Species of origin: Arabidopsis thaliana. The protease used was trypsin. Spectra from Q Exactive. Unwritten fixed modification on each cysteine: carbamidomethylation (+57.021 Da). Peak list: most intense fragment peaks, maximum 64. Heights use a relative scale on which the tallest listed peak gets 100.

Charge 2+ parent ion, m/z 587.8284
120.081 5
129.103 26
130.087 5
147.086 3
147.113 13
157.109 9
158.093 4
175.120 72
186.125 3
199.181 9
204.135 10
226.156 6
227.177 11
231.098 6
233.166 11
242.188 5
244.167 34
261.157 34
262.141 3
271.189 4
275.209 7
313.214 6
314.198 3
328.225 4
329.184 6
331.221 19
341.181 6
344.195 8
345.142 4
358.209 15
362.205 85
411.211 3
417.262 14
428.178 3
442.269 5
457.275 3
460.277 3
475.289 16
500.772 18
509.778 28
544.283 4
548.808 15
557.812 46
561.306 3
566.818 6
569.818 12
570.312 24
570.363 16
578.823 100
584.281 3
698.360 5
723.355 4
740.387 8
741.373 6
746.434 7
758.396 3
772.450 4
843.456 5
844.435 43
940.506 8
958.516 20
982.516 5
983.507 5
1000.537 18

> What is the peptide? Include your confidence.
FIRPQSDRR - fairly high

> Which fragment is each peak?
120.081 is imm(F) | 157.109 is y(1)-H2O | 158.093 is y(1)-NH3 | 175.120 is y(1) | 233.166 is a(2) | 261.157 is b(2) | 314.198 is y(2)-NH3 | 331.221 is y(2) | 417.262 is b(3) | 428.178 is internal-PQSD | 500.772 is b(8)++ | 578.823 is parent-H2O++ | 584.281 is internal-PQSDR | 740.387 is y(6)-H2O | 741.373 is y(6)-NH3 | 758.396 is y(6) | 844.435 is b(7) | 982.516 is b(8)-H2O | 983.507 is b(8)-NH3 | 1000.537 is b(8)

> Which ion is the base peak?
m/z 578.823 is parent-H2O++: the whole peptide after loss of water.

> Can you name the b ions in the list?
b2, b3, b7 and b8.